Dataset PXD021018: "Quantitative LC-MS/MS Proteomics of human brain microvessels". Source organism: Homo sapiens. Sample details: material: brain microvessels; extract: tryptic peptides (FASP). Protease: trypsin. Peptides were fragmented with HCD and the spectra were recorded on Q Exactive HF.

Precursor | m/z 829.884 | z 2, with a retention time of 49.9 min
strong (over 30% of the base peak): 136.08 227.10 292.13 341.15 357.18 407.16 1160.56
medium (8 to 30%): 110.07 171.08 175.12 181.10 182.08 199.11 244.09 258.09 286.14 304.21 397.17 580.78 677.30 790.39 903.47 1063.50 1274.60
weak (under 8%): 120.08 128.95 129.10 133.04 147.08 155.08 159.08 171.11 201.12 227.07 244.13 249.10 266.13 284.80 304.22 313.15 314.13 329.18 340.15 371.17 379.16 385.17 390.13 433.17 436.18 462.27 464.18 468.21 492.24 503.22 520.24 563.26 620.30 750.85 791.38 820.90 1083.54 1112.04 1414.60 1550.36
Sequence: ASPENPC[Carbamidomethyl]LINEC[Carbamidomethyl]VR (99%)
Chemical formula: C67H111N21O24S2
Monoisotopic mass: 1657.7552 Da
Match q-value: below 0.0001
Protein: von Willebrand factor (VWF, P04275)
Residues: 2522-2535
Precursor neutral mass: 1657.753 Da
Specificity: one end was not made by the enzyme
Order taken from the database: A1-S2, P3-E4, E11-V13
What each peak is: 133.04 [imm C(cam)] | 159.08 [b2+] | 175.12 [y1+] | 314.13 [int SPE] | 341.15 [int PEN] | 357.18 [a4+] | 371.17 [int PC[Carbamidomethyl]L] | 385.17 [b4+] | 563.26 [y4+] | 580.78 [y9++] | 677.30 [y5+] | 750.85 [y12++] | 790.39 [y6+] | 903.47 [y7+] | 1063.50 [y8+] | 1160.56 [y9+] | 1274.60 [y10+]